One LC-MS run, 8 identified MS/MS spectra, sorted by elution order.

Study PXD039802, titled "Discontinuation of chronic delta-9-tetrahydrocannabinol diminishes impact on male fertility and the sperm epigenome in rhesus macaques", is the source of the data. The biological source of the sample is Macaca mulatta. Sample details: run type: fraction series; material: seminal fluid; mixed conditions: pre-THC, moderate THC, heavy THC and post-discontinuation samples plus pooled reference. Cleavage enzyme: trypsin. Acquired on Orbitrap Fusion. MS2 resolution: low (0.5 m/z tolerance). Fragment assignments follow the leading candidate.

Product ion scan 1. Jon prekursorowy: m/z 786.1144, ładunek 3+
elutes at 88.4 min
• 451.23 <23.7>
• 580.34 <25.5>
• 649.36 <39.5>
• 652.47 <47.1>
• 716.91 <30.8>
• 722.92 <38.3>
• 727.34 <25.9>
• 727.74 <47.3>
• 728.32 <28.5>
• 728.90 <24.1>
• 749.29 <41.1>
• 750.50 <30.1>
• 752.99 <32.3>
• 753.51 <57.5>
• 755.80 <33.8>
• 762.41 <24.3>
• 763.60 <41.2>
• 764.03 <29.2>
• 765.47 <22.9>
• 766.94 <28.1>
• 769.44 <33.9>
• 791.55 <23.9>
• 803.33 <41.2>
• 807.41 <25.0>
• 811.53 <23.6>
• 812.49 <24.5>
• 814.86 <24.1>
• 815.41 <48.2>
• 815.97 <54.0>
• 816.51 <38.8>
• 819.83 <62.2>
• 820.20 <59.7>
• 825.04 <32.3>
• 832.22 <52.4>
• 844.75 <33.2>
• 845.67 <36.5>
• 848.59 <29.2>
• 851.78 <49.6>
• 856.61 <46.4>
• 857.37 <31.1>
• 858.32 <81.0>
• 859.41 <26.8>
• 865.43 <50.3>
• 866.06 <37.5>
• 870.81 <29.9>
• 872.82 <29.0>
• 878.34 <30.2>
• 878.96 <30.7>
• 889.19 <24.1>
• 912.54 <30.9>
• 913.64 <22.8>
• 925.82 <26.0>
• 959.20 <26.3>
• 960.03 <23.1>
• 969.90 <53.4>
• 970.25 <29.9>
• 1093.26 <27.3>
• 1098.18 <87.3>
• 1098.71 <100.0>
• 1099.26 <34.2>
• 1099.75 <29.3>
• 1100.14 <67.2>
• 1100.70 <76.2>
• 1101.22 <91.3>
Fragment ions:
y1 451.23
y2 580.34
y3 727.34
y5 912.54
b5^2 649.36
b6^2 722.92
b8^2 815.41
b9^2 889.19
y5 isotope 913.64
Proposed peptides:
- [TMTpro]-YK[TMTpro]PWNFGQFEK[TMTpro] - fairly high, 90%

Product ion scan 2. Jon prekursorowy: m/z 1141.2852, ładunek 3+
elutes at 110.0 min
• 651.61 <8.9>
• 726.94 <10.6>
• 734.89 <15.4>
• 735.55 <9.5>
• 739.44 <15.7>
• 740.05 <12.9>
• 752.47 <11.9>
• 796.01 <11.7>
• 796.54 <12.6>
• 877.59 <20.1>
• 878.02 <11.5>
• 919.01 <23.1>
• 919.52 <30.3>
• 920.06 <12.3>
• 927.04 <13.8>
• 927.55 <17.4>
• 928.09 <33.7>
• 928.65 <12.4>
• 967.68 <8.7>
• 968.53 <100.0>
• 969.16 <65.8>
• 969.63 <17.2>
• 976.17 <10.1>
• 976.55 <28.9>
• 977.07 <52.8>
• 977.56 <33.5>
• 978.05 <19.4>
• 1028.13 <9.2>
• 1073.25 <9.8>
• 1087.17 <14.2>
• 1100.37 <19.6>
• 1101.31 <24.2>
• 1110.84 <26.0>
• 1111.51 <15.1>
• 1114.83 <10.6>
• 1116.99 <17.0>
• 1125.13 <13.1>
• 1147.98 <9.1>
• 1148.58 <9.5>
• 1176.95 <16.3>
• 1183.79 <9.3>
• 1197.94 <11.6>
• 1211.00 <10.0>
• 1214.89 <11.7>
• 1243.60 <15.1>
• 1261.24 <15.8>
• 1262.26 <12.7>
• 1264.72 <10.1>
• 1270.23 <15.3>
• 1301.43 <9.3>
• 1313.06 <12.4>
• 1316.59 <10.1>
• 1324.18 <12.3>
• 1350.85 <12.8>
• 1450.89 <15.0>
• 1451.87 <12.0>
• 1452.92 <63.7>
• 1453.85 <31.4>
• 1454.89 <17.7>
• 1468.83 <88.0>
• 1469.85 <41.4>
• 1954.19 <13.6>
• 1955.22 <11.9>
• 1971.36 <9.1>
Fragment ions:
y3 651.61
y4 752.47
y10 1468.83
y10^2 734.89
b7^2 739.44
b8^2 796.01
b9^2 877.59
b10^2 928.09
b11 1954.19
b11^2 977.56
b10-18^2 919.01
b11-18^2 968.53
a3 927.55
y16^2 or b13-17^2 1110.84
y10 isotope 1469.85
b11 isotope 1955.22
Proposed peptides:
- [TMTpro]-K[TMTpro]AFC[Carbamidomethyl]SFQIYTVPWQGTM[Oxidation]TLSK[TMTpro] - fairly high, 90%

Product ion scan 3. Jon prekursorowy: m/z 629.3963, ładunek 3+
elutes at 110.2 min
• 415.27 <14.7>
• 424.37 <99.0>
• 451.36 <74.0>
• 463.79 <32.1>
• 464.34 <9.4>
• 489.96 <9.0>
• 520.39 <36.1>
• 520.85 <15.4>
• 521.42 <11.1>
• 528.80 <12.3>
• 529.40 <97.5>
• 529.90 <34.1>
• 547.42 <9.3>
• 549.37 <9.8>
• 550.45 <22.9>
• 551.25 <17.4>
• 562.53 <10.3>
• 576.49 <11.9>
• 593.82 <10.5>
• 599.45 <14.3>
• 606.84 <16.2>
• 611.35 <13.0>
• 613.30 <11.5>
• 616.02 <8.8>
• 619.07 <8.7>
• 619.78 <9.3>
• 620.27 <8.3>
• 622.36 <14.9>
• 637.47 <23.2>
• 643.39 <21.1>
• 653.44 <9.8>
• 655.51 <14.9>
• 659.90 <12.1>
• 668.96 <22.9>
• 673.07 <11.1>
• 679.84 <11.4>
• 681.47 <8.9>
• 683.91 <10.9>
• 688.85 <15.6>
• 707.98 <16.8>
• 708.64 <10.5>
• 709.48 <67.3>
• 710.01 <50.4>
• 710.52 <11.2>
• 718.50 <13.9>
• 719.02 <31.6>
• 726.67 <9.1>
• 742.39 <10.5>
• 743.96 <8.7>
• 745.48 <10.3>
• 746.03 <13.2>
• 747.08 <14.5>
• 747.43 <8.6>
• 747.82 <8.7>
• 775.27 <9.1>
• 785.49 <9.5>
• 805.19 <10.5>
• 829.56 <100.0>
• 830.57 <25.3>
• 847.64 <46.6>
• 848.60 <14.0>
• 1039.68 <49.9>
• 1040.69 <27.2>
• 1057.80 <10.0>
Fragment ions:
y1 451.36
y2 550.45
y3 637.47
y5 847.64
y5^2 424.37
y7 1057.80
y7^2 529.40
y8^2 622.36
b4 643.39
b5 829.56
b6^2 463.79
b7 1039.68
b7^2 520.39
b10^2 668.96
b11^2 718.50
b11-18^2 709.48
y5 isotope 848.60
b7 isotope 1040.69
Proposed peptides:
- [TMTpro]-GPALWPLPLSVK[TMTpro] - high, 99%

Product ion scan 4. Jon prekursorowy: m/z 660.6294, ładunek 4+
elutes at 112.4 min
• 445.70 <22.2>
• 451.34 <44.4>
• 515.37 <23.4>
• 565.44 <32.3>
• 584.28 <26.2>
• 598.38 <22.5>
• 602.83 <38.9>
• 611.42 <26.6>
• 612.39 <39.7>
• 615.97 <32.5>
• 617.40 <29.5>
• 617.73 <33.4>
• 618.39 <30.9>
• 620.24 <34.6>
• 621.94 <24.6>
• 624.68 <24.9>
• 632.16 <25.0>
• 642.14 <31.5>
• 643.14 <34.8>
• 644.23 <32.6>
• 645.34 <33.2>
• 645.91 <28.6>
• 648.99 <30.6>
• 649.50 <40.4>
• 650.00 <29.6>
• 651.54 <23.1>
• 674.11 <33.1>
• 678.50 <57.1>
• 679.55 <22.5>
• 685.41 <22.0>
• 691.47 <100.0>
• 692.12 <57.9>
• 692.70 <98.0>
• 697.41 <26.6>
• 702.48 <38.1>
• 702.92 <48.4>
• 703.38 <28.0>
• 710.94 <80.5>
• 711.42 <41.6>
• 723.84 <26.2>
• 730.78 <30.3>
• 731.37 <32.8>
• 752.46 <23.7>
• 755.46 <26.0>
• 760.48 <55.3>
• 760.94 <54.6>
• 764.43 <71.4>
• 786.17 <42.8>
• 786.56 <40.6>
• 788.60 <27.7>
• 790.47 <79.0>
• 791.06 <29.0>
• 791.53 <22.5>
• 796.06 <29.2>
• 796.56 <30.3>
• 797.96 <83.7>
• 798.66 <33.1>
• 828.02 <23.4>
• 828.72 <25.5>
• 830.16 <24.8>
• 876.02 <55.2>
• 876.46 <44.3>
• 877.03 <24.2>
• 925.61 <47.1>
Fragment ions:
y1 451.34
y2 565.44
y3 678.50
y10^2 710.94
y11^2 760.94
y12^2 796.06
y13^2 876.02
y14^2 925.61
b4 691.47
b5 790.47
b11^2 702.92
b15^3 621.94
y3 isotope 679.55
Proposed peptides:
- [TMTpro]-GTEVVVC[Carbamidomethyl]AVNALAHHVLNK[TMTpro] - high, 99%

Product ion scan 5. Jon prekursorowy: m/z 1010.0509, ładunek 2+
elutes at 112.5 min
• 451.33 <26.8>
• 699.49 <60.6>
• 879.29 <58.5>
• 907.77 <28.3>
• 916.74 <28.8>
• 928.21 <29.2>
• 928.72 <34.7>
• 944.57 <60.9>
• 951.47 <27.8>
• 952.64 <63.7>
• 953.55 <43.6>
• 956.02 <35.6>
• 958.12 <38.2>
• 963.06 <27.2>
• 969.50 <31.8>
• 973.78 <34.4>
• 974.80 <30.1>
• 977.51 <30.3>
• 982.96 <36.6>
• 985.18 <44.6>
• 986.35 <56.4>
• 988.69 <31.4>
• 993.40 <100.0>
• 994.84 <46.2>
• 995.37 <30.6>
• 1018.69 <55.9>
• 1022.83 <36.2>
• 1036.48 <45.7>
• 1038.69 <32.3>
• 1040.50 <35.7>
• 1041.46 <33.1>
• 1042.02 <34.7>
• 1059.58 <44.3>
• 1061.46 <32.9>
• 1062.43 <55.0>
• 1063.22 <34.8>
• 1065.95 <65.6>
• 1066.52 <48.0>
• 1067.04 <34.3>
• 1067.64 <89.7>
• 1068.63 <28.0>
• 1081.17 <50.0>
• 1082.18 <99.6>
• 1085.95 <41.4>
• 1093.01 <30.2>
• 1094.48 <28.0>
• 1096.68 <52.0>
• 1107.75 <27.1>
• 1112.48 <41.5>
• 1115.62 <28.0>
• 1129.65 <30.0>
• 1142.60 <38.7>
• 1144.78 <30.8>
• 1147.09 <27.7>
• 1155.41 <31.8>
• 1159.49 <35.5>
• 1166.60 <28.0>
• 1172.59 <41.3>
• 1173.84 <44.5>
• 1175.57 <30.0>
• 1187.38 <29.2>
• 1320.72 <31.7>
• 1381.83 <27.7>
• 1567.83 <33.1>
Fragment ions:
y1 451.33
y3 699.49
y6 952.64
y9 1381.83
y10 1567.83
b5 1067.64
b8 1320.72
b5 isotope 1068.63
Proposed peptides:
- [TMTpro]-FWWENPGVFTK[TMTpro] - fairly high, 90%

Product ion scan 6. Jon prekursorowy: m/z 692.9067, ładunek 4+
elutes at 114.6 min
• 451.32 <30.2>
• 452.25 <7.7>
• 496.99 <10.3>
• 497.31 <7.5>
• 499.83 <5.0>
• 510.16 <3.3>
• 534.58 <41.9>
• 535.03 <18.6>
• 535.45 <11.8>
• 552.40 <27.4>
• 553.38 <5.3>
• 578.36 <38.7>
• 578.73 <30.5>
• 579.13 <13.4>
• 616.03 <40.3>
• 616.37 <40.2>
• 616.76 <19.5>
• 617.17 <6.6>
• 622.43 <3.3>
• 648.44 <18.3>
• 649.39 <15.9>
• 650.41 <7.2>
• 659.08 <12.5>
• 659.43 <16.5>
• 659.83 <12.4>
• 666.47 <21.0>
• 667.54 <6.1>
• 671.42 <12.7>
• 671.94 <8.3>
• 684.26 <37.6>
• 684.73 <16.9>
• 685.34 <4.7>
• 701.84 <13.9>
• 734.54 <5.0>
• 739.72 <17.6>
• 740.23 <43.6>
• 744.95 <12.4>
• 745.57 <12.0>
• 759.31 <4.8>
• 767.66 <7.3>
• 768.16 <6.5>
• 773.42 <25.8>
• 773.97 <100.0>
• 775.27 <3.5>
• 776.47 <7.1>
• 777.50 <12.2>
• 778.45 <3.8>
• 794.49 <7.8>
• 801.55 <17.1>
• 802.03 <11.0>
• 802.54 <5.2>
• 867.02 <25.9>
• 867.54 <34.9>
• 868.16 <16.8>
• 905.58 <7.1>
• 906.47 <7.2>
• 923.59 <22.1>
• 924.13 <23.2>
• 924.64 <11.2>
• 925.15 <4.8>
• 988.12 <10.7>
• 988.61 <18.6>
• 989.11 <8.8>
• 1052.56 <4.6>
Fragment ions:
y1 451.32
y2 552.40
y3 666.47
y4 794.49
y5 923.59
y14^3 773.42
b3^2 499.83
b6^2 671.42
b7^2 744.95
b8^2 801.55
b9^2 867.02
b11^2 988.12
y3-18 648.44
y4-18 776.47
y4-17 777.50
y5-18 905.58
y2 isotope 553.38
y3 isotope 667.54
y4-17 isotope 778.45
Proposed peptides:
- [TMTpro]-FNK[TMTpro]PFVFLMIEQNTK[TMTpro] - high, 99%

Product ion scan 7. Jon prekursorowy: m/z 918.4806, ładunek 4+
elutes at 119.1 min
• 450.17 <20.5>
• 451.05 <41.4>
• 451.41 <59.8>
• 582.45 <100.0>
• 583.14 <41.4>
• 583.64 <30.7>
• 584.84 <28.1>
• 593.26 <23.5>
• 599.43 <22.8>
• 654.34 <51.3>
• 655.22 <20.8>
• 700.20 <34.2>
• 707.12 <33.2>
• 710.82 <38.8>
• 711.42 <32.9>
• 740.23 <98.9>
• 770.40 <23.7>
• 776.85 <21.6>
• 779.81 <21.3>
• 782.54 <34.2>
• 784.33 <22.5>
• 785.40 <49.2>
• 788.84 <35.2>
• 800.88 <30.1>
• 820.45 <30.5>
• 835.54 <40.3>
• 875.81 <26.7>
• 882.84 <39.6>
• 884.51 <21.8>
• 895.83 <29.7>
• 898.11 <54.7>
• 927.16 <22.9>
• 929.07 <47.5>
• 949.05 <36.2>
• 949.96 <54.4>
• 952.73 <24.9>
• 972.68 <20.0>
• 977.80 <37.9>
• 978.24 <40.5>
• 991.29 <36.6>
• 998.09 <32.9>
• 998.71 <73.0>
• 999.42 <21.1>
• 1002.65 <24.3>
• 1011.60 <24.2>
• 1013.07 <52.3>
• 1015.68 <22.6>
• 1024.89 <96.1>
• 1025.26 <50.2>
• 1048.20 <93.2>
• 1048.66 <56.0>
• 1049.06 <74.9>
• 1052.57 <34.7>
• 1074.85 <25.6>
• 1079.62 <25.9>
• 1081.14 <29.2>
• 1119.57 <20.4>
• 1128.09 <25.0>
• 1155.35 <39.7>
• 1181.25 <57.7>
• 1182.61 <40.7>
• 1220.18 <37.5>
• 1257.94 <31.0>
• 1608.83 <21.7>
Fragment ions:
y1 451.41
y2 582.45
y4 740.23
y7 1119.57
y16^2 1052.57
y18^2 1182.61
b12^2 784.33
b15^2 949.05
b16^2 998.71
b17^2 1048.20
b19^2 1155.35
Proposed peptides:
- [TMTpro]-DGFQLSLGNALFTDLVVDVQDTFMSAMK[TMTpro] - fairly high, 90%

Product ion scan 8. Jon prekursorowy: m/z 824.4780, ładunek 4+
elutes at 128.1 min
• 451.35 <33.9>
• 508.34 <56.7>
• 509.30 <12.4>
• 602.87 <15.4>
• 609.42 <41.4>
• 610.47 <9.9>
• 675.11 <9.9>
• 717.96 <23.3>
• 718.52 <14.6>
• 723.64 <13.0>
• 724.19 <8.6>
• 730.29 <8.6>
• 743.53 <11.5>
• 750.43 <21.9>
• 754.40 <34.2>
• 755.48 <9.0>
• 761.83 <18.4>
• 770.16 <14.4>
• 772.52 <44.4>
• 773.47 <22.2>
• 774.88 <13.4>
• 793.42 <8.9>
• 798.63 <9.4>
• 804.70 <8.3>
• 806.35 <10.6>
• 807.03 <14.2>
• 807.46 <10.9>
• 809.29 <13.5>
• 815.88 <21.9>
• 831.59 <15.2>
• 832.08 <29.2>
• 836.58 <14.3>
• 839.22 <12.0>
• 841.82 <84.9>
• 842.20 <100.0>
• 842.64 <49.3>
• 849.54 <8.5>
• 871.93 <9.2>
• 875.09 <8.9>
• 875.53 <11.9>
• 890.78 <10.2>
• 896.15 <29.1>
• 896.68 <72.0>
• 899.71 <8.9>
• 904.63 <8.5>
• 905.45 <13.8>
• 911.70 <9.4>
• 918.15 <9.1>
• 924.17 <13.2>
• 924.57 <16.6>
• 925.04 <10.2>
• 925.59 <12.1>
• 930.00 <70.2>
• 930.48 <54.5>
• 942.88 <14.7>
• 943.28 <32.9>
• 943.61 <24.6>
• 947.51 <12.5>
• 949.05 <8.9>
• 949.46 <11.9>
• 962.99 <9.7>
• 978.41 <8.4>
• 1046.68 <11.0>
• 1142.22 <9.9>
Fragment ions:
y1 451.35
y2 508.34
y3 609.42
y4 772.52
b8^2 717.96
b10^2 831.59
b11^2 875.09
y2 isotope 509.30
y3 isotope 610.47
y4 isotope 773.47
Proposed peptides:
- [TMTpro]-K[TMTpro]TAALQNVNISGSFELQLYTGK[TMTpro] - fairly high, 90%